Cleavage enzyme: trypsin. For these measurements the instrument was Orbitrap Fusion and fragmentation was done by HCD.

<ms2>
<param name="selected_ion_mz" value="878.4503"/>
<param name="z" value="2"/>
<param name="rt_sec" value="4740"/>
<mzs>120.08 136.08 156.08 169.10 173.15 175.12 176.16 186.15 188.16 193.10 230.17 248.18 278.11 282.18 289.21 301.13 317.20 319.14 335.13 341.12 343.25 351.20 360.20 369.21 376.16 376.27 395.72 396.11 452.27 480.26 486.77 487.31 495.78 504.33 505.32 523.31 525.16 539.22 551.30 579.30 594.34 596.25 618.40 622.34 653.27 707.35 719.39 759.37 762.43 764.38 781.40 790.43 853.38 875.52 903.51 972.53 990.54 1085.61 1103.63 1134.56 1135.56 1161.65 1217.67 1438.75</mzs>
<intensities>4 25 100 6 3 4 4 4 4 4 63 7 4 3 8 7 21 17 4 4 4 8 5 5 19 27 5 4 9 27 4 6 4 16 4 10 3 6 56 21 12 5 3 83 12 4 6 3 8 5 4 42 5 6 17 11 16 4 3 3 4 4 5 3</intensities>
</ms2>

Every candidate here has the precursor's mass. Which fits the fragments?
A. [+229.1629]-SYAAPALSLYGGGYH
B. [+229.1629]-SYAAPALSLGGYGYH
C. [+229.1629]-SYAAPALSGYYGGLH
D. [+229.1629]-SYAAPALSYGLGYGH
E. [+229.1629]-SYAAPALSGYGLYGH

Selected: B, [+229.1629]-SYAAPALSLGGYGYH. The counts of b and y ions that match are 15 for A, 18 for B, 11 for C, 12 for D and 12 for E.

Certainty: 99%
Annotation:
156.08 y1
319.14 y2
376.16 y3
539.22 y4
596.25 y5
653.27 y6
853.38 y8
1134.56 y11
317.20 b1
480.26 b2
551.30 b3
622.34 b4
719.39 b5
790.43 b6
903.51 b7
990.54 b8
1103.63 b9
1217.67 b11
301.13 y2-H2O
972.53 b8-H2O
1085.61 b9-H2O
289.21 a1
452.27 a2
523.31 a3
594.34 a4
762.43 a6
875.52 a7
169.10 int(AP)
278.11 int(GGY)
282.18 int(PAL)
335.13 int(GGYG)
369.21 int(PALS)
136.08 imm. Y
230.17 whole tag
1135.56 y11+i